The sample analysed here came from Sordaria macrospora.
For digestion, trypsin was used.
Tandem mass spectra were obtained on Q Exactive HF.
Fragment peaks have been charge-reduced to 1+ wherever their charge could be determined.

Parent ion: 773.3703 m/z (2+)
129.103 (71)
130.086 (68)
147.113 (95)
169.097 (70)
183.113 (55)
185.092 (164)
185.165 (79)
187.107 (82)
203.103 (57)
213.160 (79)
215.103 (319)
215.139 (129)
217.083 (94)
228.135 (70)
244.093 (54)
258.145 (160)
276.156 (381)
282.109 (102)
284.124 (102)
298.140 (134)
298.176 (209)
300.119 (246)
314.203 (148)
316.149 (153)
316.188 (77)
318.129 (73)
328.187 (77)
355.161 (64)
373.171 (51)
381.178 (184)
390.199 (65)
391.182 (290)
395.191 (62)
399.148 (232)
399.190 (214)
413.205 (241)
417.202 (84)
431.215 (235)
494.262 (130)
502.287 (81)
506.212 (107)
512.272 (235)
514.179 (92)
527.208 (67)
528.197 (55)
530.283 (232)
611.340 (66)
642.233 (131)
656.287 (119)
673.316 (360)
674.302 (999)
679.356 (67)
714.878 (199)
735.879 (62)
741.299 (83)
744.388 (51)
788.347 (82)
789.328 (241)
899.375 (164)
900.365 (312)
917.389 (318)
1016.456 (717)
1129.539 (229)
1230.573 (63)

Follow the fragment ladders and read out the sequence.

The precursor is at m/z 773.3703, its charge is 2+, and its neutral mass is 1544.726 Da.

y ions read from the C-terminal end; the starting point is water plus a proton (19.018):
y1 147.113: +128.095 = K
y2 276.156: +129.043 = E
y3 391.182: +115.026 = perhaps D
y4 506.212: +115.030 = D
y6 674.302: +168.090 = a gap, perhaps A + P
y7 789.328: +115.026 = D
y8 917.389: +128.061 = Q
y9 1016.456: +99.067 = V
y10 1129.539: +113.083 = L/I
Going from the last y ion to the whole peptide (MH+): 416.19 = a stretch of undetermined residues

b series read N-terminus first; origin at a proton (1.007):
b2 215.103: +214.096 = a gap, perhaps D + V
b3 316.149: +101.046 = T
b4 417.202: +101.053 = T
b5 530.283: +113.081 = L/I

Putting the steps together: [gap 214.096]TTLVQD[gap 168.090]D[gap 115.026]EK. This is not a full sequence. L = Leu or Ile.

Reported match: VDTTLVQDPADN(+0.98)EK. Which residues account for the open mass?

214.096: VD, 214.095 by calculation
168.090: PA, 168.090 by calculation
115.026: N(+0.98), 115.027 by calculation
Whole peptide: calculated 1544.721 Da, measured 1544.726.

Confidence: firm, 99%
Identified fragments:
674.30: y6
1016.46: y9
276.16: y2
215.10: b2
917.39: y8
900.37: y8-NH3
391.18: y3
300.12: internal DTT-H2O
789.33: y7
431.22: internal DTTL
512.27: b5-H2O
530.28: b5
1129.54: y10
399.19: b4-H2O
298.18: internal TTL-H2O
185.09: internal TT-H2O
899.38: y8-H2O
258.15: y2-H2O
316.15: b3
298.14: b3-H2O
215.14: internal TL
656.29: y6-H2O
506.21: y4
284.12: internal DPA
147.11: y1
217.08: internal DT
417.20: b4
187.11: a2
502.29: a5
185.17: internal LV-CO
213.16: internal LV
316.19: internal TTL
318.13: internal DTT
129.10: y1-H2O
228.14: internal VQ
169.10: internal PA
130.09: y1-NH3
611.34: b6-H2O
203.10: internal TT
528.20: internal PADN(+0.98)E
244.09: internal QD
373.17: y3-H2O